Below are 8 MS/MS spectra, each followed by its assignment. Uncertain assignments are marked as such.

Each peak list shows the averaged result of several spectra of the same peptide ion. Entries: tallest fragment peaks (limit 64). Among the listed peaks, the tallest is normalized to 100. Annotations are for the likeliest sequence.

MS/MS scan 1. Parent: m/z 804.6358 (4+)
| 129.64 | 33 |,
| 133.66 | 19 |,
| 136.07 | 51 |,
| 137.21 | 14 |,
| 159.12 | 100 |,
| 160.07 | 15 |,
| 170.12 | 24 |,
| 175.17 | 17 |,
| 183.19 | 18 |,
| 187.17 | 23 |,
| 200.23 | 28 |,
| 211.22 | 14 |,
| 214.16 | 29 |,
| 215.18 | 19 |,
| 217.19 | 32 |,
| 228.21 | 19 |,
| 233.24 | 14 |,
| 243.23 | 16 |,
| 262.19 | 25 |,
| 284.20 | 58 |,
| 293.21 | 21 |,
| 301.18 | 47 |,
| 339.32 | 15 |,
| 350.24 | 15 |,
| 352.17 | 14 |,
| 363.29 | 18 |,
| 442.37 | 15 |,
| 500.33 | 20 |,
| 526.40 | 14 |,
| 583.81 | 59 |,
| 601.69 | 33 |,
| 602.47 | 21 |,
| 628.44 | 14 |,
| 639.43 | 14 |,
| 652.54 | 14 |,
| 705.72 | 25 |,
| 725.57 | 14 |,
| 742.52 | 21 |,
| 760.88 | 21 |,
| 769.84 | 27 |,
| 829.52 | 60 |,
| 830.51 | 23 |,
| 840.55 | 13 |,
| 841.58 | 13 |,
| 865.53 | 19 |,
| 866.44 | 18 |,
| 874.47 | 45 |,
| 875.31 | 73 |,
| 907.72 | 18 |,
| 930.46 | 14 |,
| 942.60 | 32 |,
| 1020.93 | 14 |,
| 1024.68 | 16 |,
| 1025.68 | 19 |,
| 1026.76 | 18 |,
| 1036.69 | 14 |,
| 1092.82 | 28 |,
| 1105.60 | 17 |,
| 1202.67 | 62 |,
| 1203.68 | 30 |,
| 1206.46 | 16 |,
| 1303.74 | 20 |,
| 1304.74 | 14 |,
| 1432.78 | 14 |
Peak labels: 136.07 -> imm Y; 159.12 -> imm W; 175.17 -> y1; 262.19 -> y2; 284.20 -> b2-NH3; 301.18 -> b2; 363.29 -> y3; 500.33 -> y4; 628.44 -> y5; 639.43 -> b5-H2O; 652.54 -> y11^2; 742.52 -> y6; 829.52 -> y7; 830.51 -> y7 M+1; 907.72 -> y15^2; 942.60 -> y8; 1036.69 -> y17^2; 1105.60 -> y9; 1202.67 -> y10; 1203.68 -> y10 M+1; 1303.74 -> y11; 1304.74 -> y11 M+1; 1432.78 -> y12
Ranking:
* WNIENFNIIEQ(deam)HMLETPYLSNQHTSR (confidence 60%)
* WNIENFN(deam)IIEQHMLETPYLSNQHTSR (confidence 25%)
* WNIEN(deam)FNIIEQHMLETPYLSNQHTSR (confidence 10%)
The site of the modification is ambiguous.

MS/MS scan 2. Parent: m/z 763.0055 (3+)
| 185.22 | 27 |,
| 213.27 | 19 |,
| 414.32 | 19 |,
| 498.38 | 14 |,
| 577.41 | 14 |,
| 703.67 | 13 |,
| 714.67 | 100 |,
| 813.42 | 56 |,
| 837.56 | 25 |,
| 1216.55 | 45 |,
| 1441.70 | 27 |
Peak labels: 813.42 -> y6; 1216.55 -> y10; 1441.70 -> y12
Ranking:
* YWPTNLAPQSGC(cam)VNSC(cam)NYR (confidence 60%)

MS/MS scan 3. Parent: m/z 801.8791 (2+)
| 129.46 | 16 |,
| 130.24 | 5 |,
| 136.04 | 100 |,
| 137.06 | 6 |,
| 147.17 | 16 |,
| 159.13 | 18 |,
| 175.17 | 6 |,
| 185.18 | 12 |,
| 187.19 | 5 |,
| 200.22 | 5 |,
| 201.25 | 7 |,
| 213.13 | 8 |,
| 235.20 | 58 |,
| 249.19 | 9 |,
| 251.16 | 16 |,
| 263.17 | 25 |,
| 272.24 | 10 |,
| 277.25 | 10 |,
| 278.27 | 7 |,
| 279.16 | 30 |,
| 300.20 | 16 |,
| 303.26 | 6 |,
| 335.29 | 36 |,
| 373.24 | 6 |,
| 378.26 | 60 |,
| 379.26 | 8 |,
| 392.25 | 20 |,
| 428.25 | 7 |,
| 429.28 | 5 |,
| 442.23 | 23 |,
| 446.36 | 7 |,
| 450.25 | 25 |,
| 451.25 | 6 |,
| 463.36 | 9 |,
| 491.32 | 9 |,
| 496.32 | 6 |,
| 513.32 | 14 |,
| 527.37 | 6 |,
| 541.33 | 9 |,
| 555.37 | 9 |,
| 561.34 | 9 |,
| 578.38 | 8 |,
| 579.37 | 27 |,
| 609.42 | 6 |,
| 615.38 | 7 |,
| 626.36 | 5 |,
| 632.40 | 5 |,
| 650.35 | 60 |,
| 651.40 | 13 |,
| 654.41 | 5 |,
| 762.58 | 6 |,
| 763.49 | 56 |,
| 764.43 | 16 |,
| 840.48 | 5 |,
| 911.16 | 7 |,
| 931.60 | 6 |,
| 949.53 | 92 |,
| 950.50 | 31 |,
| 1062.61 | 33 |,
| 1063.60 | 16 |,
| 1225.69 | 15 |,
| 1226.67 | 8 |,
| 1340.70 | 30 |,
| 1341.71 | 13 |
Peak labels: 136.04 -> imm Y; 147.17 -> y1; 159.13 -> imm W; 235.20 -> a2; 263.17 -> b2; 278.27 -> y2; 335.29 -> y3; 373.24 -> y7-H2O^2; 378.26 -> b3; 379.26 -> b3 M+1; 450.25 -> y4; 451.25 -> y4 M+1; 513.32 -> a4; 541.33 -> b4; 561.34 -> y5-H2O; 579.37 -> y5; 626.36 -> a5; 632.40 -> y6-H2O; 650.35 -> y6; 651.40 -> y6 M+1; 654.41 -> b5; 763.49 -> y7; 764.43 -> y7 M+1; 840.48 -> b6; 931.60 -> y8-H2O; 949.53 -> y8; 950.50 -> y8 M+1; 1062.61 -> y9; 1063.60 -> y9 M+1; 1225.69 -> y10; 1226.67 -> y10 M+1; 1340.70 -> y11; 1341.71 -> y11 M+1
Ranking:
* VYDYLWLAEDGMK (confidence 99%)
Chemical formula: C75H107N15O22S; Bond coverage: 11 of 12

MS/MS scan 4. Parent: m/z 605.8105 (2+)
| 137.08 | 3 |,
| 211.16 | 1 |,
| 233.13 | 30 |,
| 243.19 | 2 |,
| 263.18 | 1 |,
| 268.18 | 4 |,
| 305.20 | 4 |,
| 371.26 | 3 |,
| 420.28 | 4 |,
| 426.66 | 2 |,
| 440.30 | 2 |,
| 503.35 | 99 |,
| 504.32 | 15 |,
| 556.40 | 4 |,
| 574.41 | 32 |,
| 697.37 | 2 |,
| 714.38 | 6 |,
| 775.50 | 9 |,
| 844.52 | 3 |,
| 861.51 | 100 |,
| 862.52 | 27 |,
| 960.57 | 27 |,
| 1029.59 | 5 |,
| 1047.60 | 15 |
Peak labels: 233.13 -> b2-H2O; 420.28 -> b4-NH3; 503.35 -> y5; 504.32 -> y5 M+1; 556.40 -> y6-H2O; 574.41 -> y6; 844.52 -> y9-NH3; 861.51 -> y9; 862.52 -> y9 M+1; 960.57 -> y10; 1029.59 -> y11-H2O; 1047.60 -> y11
Ranking:
* YSVSVTAPAGMK (confidence 90%)
Chemical formula: C53H87N13O17S; Bond coverage: 5 of 11

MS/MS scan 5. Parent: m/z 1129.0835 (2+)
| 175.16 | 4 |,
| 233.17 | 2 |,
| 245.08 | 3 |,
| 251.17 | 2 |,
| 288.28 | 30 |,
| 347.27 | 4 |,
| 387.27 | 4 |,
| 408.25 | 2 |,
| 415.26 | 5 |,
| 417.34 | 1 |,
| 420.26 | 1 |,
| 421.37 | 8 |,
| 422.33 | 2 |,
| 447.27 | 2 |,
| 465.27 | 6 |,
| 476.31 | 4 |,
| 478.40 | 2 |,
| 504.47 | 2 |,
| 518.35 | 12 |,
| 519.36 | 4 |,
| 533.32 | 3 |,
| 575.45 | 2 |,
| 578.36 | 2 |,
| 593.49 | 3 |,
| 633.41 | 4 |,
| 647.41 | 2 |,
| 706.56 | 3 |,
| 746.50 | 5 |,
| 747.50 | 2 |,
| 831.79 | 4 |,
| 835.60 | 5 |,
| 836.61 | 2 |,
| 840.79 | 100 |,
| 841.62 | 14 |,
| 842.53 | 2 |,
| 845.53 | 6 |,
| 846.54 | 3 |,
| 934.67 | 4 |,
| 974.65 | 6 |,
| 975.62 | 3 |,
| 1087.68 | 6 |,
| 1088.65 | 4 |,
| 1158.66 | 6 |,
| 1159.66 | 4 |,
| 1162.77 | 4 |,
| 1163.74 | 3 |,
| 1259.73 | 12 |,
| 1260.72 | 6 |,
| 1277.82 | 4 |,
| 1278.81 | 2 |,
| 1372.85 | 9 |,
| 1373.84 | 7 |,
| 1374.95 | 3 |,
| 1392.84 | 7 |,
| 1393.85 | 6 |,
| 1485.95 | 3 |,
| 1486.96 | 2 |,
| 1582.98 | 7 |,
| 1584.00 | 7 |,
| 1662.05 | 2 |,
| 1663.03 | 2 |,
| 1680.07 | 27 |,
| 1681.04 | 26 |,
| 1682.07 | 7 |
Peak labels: 175.16 -> y1; 251.17 -> a2; 288.28 -> y2; 408.25 -> b3; 447.27 -> b4-H2O; 465.27 -> b4; 518.35 -> y4; 519.36 -> y4 M+1; 578.36 -> b5; 633.41 -> y5; 647.41 -> a6; 746.50 -> y6; 747.50 -> y6 M+1; 840.79 -> y15^2; 845.53 -> y7; 846.54 -> y7 M+1; 974.65 -> y8; 975.62 -> y8 M+1; 1087.68 -> y9; 1088.65 -> y9 M+1; 1158.66 -> y10; 1159.66 -> y10 M+1; 1259.73 -> y11; 1260.72 -> y11 M+1; 1372.85 -> y12; 1373.84 -> y12 M+1; 1485.95 -> y13; 1486.96 -> y13 M+1; 1582.98 -> y14; 1584.00 -> y14 M+1; 1662.05 -> y15-H2O; 1680.07 -> y15; 1681.04 -> y15 M+1
Ranking:
* YDEGLPPILTALEVLDN(deam)DIR (confidence 99%)
Chemical formula: C101H161N23O35; Bond coverage: 16 of 19

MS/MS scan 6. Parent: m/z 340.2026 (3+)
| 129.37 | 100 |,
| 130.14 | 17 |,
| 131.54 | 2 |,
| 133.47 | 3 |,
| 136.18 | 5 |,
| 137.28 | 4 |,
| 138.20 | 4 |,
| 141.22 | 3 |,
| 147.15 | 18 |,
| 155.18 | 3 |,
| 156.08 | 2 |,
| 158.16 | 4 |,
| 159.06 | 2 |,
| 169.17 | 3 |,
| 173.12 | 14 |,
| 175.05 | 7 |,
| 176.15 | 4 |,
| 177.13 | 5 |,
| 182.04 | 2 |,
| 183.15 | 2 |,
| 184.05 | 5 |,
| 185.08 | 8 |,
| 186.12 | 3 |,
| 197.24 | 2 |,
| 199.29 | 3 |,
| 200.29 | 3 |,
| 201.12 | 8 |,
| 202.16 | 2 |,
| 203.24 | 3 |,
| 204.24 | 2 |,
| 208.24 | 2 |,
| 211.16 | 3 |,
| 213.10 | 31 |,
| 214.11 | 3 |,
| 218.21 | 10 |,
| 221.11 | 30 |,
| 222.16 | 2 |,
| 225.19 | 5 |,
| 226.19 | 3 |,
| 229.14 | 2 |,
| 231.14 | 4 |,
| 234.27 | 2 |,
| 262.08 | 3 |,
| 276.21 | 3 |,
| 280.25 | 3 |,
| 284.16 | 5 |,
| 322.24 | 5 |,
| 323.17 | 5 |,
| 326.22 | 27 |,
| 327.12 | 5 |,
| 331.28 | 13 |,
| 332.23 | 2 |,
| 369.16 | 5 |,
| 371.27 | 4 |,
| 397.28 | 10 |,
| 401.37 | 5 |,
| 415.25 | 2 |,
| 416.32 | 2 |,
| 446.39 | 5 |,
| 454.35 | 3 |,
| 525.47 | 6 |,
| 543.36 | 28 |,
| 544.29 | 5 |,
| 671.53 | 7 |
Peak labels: 147.15 -> y1; 173.12 -> a2; 183.15 -> b2-H2O; 218.21 -> y2; 331.28 -> y3; 446.39 -> y4; 543.36 -> y5; 544.29 -> y5 M+1; 671.53 -> y6
Ranking:
* VTFKPDLAK (confidence 99%)
Chemical formula: C48H79N11O13; Bond coverage: 6 of 8

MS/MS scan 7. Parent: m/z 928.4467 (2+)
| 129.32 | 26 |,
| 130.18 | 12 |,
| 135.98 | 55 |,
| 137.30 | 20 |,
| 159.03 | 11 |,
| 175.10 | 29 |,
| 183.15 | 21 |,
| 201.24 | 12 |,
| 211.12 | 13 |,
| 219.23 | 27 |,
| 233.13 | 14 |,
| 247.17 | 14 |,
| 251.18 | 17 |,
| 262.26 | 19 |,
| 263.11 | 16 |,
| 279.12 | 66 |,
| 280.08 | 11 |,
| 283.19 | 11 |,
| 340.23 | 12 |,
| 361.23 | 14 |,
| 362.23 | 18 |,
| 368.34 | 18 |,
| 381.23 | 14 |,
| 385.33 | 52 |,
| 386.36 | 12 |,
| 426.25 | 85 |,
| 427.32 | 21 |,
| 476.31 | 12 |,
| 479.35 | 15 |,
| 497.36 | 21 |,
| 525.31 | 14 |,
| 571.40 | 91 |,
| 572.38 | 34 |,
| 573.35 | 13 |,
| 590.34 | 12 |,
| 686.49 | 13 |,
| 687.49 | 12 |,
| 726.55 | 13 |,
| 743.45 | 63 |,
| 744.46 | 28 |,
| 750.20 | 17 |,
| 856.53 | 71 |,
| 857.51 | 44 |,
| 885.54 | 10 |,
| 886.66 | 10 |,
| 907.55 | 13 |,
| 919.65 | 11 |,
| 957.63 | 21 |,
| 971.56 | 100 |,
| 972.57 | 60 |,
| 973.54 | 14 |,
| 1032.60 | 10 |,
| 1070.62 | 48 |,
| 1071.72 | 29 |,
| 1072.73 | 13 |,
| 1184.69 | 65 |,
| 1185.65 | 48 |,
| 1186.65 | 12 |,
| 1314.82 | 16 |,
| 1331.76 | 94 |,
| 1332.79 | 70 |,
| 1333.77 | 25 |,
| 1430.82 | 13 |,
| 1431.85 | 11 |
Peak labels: 175.10 -> y1; 251.18 -> a2; 279.12 -> b2; 368.34 -> y3-NH3; 385.33 -> y3; 386.36 -> y3 M+1; 426.25 -> b3; 427.32 -> b3 M+1; 497.36 -> a4 or y4-NH3; 525.31 -> b4; 571.40 -> y5; 572.38 -> y5 M+1; 686.49 -> y6; 743.45 -> y7; 744.46 -> y7 M+1; 856.53 -> y8; 857.51 -> y8 M+1; 885.54 -> b7; 919.65 -> precursor-H2O^2; 971.56 -> y9; 972.57 -> y9 M+1; 1070.62 -> y10; 1071.72 -> y10 M+1; 1184.69 -> y11; 1185.65 -> y11 M+1; 1331.76 -> y12; 1332.79 -> y12 M+1; 1430.82 -> y13; 1431.85 -> y13 M+1
Ranking:
* YDFVFNVDIGDGEPIR (confidence 99%)
Chemical formula: C85H122N20O27; Bond coverage: 12 of 15

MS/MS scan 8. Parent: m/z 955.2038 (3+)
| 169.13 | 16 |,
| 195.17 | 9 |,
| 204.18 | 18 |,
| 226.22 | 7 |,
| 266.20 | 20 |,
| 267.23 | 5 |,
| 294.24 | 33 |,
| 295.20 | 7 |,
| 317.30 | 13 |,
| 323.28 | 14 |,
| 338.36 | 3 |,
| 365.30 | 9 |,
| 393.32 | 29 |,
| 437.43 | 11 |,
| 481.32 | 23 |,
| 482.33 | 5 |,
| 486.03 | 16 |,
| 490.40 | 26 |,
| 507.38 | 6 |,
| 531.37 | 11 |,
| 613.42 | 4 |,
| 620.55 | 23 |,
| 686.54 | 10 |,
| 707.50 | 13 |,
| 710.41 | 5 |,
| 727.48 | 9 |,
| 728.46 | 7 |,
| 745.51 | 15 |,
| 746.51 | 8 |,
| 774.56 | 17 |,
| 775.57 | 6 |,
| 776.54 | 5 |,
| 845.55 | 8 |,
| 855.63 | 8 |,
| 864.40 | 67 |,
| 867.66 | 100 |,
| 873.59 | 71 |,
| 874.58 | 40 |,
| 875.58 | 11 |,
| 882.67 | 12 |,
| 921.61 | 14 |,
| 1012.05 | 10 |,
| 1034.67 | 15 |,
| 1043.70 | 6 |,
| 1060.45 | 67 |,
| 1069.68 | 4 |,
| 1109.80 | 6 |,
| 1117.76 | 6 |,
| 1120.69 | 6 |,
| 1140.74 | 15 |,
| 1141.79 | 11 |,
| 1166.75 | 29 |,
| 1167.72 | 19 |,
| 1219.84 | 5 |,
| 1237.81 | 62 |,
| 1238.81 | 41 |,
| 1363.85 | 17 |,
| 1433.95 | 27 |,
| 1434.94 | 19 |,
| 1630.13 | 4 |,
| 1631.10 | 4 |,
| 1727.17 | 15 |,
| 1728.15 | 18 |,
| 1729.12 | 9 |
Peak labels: 204.18 -> y2; 317.30 -> y3; 531.37 -> y5; 613.42 -> b6-H2O; 727.48 -> b7-H2O; 745.51 -> b7 or y22^3; 864.40 -> y17^2; 867.66 -> y26^3; 921.61 -> b9-H2O; 1012.05 -> y20^2; 1043.70 -> y10; 1060.45 -> y21^2; 1109.80 -> b22^2; 1120.69 -> b11-NH3; 1140.74 -> y11; 1141.79 -> y11 M+1; 1219.84 -> y12-H2O; 1237.81 -> y12; 1238.81 -> y12 M+1; 1433.95 -> y14; 1434.94 -> y14 M+1; 1630.13 -> y16; 1631.10 -> y16 M+1; 1727.17 -> y17; 1728.15 -> y17 M+1
Ranking:
* YTPPATNPPVVPPVPVPPKPTADTILGK (confidence 90%)
Chemical formula: C135H215N31O37; Bond coverage: 13 of 27

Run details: The sample was obtained from Zea mays. Acquired with HCD fragmentation. Fragment tolerance: 0.5 m/z.